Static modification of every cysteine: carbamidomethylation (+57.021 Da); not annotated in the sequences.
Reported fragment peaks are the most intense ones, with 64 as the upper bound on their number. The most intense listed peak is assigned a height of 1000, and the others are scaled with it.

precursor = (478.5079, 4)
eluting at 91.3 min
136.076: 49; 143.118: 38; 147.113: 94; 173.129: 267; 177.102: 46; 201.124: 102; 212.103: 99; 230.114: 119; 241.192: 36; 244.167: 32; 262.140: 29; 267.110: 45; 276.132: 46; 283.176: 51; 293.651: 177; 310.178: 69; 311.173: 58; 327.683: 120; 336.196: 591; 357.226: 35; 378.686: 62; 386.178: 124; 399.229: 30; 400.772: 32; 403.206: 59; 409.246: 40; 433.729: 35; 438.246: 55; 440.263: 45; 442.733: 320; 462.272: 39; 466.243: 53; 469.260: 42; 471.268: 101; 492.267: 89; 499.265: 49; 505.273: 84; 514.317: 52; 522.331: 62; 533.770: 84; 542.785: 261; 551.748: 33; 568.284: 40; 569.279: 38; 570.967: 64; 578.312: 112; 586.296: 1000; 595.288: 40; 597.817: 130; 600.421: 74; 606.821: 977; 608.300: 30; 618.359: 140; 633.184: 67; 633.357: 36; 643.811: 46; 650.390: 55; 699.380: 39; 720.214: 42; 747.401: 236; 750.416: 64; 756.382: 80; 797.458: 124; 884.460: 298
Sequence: SLRNDIGATVHELSRDK
Assignment confidence: 99%
Calculated mass: 1909.9970 Da; Backbone bonds with an ion: 13 of 16; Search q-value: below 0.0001; Protein's organism: Mus musculus
What each peak is: y(1) at 147.113 | a(2) at 173.129 | b(2) at 201.124 | GAT-H2O internal at 212.103 | GAT internal at 230.114 | y(2) at 262.140 | HE internal at 267.110 | b(5)^2+ at 293.651 | b(3) at 357.226 | RND internal at 386.178 | y(7)-H2O^2+ at 433.729 | y(7)^2+ at 442.733 | b(4) at 471.268 | y(8)^2+ at 492.267 | LRND internal at 499.265 | y(4) at 505.273 | b(5)-H2O at 568.284 | y(15)^3+ at 570.967 | y(10)^2+ at 578.312 | b(5) at 586.296 | y(11)-H2O^2+ at 597.817 | y(11)^2+ at 606.821 | y(5) at 618.359 | b(6) at 699.380 | y(6) at 747.401 | y(7) at 884.460

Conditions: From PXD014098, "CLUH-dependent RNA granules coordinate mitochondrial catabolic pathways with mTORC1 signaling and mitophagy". Material from Mus musculus was analysed. Experimental condition: material: primary hepatocytes; genotype: liver-specific Cluh knockout. enzyme=trypsin. MS instrument: Q Exactive | fragmentation: HCD.